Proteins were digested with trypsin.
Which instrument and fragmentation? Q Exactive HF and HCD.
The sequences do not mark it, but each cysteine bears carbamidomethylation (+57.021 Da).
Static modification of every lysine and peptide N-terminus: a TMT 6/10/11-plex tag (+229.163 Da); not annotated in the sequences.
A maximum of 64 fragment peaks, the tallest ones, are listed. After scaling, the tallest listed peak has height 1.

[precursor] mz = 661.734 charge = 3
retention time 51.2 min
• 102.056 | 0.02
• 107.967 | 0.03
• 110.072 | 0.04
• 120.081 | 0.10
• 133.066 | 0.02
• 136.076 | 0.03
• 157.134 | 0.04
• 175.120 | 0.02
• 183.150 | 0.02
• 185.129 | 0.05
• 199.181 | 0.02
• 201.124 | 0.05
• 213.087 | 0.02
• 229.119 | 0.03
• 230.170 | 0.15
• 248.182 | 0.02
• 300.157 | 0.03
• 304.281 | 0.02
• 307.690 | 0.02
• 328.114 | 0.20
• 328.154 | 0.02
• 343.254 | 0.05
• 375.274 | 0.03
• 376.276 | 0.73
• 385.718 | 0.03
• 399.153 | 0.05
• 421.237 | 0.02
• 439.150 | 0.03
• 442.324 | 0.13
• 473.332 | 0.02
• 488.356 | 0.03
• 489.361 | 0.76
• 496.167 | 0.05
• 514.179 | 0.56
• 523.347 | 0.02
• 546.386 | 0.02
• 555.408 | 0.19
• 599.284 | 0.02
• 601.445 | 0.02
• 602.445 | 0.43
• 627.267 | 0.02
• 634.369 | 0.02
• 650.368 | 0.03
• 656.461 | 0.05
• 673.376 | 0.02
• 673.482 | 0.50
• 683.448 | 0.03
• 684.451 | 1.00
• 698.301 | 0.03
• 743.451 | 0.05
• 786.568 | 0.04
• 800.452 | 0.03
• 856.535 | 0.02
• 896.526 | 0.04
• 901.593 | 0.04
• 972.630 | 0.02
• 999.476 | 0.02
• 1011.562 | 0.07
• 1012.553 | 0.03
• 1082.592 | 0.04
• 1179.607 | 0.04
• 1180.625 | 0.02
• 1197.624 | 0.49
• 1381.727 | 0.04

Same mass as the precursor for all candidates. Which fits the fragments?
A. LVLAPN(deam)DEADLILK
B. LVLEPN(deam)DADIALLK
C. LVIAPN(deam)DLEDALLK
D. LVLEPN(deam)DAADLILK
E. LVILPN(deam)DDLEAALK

B, that is, LVLEPN(deam)DADIALLK. Compare the matched b and y ions: 9 for A, 16 for B, 8 for C, 14 for D and 5 for E.

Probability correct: 95%
Assignments: immonium E = 102.056, internal IA-CO = 157.134, internal IA = 185.129, internal DI-CO = 201.124, internal PN(deam) = 213.087, internal DI = 229.119, whole tag = 230.170, internal ADI = 300.157, internal PN(deam)D = 328.114, b1+ = 343.254, y1+ = 376.276, internal PN(deam)DA = 399.153, b2+ = 442.324, y2+ = 489.361, internal PN(deam)DAD = 514.179, b3+ = 555.408, y3+ = 602.445, internal PN(deam)DADI = 627.267, y10++ = 650.368, y4-NH3+ = 656.461, y4+ = 673.482, b4+ = 684.451, y5+ = 786.568, b6+ = 896.526, y6+ = 901.593, y7+ = 972.630, b7+ = 1011.562, b8+ = 1082.592, b9-H2O+ = 1179.607, b9+ = 1197.624